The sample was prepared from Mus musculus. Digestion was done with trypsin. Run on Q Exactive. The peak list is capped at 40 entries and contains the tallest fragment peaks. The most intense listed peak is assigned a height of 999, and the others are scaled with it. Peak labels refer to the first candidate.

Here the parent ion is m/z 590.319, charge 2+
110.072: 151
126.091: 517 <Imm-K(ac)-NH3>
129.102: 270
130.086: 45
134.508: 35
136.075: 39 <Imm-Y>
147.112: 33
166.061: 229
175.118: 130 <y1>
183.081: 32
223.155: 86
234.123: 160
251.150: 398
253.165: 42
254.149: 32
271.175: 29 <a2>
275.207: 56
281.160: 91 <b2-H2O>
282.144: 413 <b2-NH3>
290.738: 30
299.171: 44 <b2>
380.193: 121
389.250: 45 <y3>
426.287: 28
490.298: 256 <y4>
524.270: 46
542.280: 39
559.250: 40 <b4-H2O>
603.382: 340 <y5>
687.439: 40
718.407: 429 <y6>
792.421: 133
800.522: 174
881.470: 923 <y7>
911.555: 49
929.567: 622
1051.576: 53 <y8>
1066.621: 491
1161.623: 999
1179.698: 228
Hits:
1) QK[Acetyl]YDITTLR (confidence 99%)
Mods: acetylation on K2 | Theoretical neutral mass: 1178.6295 Da | Bond coverage: 7 of 8 | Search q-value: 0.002 | Source protein: Troponin T, fast skeletal muscle (Tnnt3, Q9QZ47) | Organism: Mus musculus | Precursor neutral mass: 1178.623 Da | Order not shown by the fragments: T7-L8